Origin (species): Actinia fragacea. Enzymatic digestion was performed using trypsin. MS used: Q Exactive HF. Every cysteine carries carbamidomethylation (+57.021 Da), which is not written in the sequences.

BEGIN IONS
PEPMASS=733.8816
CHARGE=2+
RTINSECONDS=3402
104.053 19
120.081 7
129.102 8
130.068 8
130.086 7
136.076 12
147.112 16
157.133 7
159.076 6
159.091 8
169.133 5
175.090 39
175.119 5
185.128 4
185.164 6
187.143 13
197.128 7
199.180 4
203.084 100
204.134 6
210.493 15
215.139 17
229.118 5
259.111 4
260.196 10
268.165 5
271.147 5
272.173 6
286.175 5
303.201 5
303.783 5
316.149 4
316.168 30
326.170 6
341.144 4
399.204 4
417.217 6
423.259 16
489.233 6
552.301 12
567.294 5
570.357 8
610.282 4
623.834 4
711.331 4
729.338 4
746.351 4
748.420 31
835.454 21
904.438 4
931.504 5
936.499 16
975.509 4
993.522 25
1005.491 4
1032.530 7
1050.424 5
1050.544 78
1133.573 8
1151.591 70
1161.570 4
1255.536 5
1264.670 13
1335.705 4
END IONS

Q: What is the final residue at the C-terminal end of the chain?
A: K, lysine.

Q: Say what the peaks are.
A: 104.053 = imm. M; 129.102 = y1-H2O; 130.086 = y1-NH3; 136.076 = imm. Y; 147.112 = y1; 157.133 = int AL-CO; 159.076 = int TG; 169.133 = int PV-CO; 175.090 = a2; 185.128 = int AL; 187.143 = int LT-CO; 197.128 = int PV; 203.084 = b2; 215.139 = int LT; 229.118 = int VE; 260.196 = y2; 268.165 = int ALT-H2O; 286.175 = int ALT; 316.168 = b3; 326.170 = int PVE; 399.204 = b4-H2O; 417.217 = b4; 423.259 = y3; 489.233 = int PVEY; 552.301 = y4; 567.294 = y11-H2O++; 623.834 = y12-H2O++; 748.420 = y6; 835.454 = y7; 936.499 = y8; 975.509 = y9-H2O; 993.522 = y9; 1032.530 = y10-H2O; 1050.544 = y10; 1133.573 = y11-H2O; 1151.591 = y11; 1264.670 = y12; 1335.705 = y13

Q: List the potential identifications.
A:
#1 MALTGGTSPVEYLK - 0.99